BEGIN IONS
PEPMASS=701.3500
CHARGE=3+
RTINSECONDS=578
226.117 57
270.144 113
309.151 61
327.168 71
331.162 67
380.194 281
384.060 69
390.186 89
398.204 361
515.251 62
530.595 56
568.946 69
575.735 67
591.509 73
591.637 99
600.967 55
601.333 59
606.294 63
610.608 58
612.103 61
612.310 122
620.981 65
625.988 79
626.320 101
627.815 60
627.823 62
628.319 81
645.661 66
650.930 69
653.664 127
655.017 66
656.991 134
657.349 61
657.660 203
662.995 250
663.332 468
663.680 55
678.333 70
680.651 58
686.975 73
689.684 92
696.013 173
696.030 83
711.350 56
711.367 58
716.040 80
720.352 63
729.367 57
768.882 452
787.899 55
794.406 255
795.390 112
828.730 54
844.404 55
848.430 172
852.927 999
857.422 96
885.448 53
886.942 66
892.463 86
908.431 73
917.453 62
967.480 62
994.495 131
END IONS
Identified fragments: 331.16 y3 | 515.25 y5 | 848.43 y8 | 720.35 y13++ | 768.88 y14++ | 852.93 y16++ | 967.48 y18++ | 270.14 b3 | 398.20 b4 | 627.82 b12++ | 794.41 b15++ | 226.12 y2-H2O | 711.35 y13-H2O++ | 795.39 y15-H2O++ | 380.19 b4-H2O | 327.17 int. PTQ | 628.32 b12++ isotope
Proposed peptide: APTQPAPTQPQHPVHPSSQP
ID confidence: probable
Other possibilities: n/a
Elemental formula: C92H140N28O29
Monoisotopic mass: 2101.0341 Da
Error: -2.8 ppm
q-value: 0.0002
Protein match: Coiled-coil domain-containing protein 6 (Ccdc6, D3YZP9)
Species: Mus musculus
Residues the ladder does not order: A1-P2, P5-A6, T8-H12, P13-H15, P16-S17, S18-P20

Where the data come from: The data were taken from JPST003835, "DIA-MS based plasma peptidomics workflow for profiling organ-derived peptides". Biological source: Mus musculus. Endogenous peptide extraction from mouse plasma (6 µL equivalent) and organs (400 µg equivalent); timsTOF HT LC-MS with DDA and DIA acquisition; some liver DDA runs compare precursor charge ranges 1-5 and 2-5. Recorded for this sample: material: kidney; extract: endogenous peptide extract. Protease digestion: not performed. Measurements were performed with timsTOF HT as the instrument.